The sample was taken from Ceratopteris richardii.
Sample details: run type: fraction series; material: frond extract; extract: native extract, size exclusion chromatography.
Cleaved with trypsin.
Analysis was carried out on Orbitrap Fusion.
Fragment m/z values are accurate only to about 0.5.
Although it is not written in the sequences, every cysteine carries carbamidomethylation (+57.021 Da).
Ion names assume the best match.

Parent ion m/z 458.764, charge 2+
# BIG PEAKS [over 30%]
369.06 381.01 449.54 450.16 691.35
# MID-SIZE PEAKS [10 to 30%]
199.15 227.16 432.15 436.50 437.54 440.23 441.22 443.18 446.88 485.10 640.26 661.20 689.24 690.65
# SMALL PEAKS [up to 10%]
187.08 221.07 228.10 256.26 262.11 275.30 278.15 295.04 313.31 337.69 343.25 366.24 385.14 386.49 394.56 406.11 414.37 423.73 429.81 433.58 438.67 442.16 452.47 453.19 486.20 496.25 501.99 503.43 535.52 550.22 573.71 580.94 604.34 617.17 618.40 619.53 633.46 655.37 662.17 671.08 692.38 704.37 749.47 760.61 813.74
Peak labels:
262.11	y2+
432.15	y4+
604.34	y6+
661.20	y7+
381.01	y8++
485.10	b6+
655.37	b8+
295.04	b4-H2O+
449.54	precursor-H2O++
662.17	y7+ iso1
Candidate: GVVGTAGISR
Certainty: very high, 99%
Close rivals: none
Chemical formula: C38H69N13O13
Share of listed intensity explained: 23%
Measured neutral mass: 915.513 Da
Order not fixed by the main ion series: G1-V2, T5-A6, G7-I8, S9-R10